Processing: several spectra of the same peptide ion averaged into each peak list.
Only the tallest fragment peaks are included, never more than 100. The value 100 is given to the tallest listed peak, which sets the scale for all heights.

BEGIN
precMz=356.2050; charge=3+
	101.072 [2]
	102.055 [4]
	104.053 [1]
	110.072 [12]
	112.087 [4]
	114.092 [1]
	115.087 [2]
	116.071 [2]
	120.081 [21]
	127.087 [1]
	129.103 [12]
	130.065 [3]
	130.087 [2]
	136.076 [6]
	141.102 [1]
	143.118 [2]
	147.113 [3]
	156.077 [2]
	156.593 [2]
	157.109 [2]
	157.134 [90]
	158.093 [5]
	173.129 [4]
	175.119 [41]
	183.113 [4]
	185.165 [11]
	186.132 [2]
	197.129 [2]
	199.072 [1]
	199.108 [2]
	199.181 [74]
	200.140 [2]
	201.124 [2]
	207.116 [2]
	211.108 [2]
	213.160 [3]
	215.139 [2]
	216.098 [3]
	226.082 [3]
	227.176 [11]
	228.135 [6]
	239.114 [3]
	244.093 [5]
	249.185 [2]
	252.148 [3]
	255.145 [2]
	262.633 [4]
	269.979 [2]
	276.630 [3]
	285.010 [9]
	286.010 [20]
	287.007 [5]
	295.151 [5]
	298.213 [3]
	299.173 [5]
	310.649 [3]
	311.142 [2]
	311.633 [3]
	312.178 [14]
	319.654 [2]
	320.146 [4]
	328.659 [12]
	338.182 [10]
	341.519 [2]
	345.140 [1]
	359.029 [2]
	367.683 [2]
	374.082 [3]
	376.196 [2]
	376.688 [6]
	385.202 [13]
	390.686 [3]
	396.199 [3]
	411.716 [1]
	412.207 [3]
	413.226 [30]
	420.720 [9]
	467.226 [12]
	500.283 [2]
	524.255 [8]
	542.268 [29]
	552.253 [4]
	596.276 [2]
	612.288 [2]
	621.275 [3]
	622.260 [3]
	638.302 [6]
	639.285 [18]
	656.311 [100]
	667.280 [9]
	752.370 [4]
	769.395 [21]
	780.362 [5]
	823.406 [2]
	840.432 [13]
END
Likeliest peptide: LIALNETHR
How sure: near certain
PTMs: none
Elemental formula: C46H79N15O14
Calculated monoisotopic mass: 1065.5931 Da
Explained intensity: 62%
Bonds covered: 7 of 8
Fragment annotation:
175.119,y1
312.178,y2
156.593,y2^2
413.226,y3
207.116,y3^2
542.268,y4
656.311,y5
328.659,y5^2
769.395,y6
385.202,y6^2
840.432,y7
420.720,y7^2
227.176,b2
298.213,b3
157.109,y1-H2O
158.093,y1-NH3
295.151,y2-NH3
396.199,y3-NH3
524.255,y4-H2O
262.633,y4-H2O^2
638.302,y5-H2O
639.285,y5-NH3
319.654,y5-H2O^2
320.146,y5-NH3^2
752.370,y6-NH3
376.196,y6-H2O^2
376.688,y6-NH3^2
823.406,y7-NH3
411.716,y7-H2O^2
412.207,y7-NH3^2
199.181,a2
200.140,LN-CO internal
216.098,NE-CO internal
226.082,NE-H2O internal
228.135,LN internal
239.114,TH internal
244.093,NE internal
299.173,ALN internal
345.140,NET internal
102.055,imm(E)
110.072,imm(H)
112.087,imm(R-NH3)

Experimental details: Sample origin: Escherichia coli. Precursor fragmentation: HCD.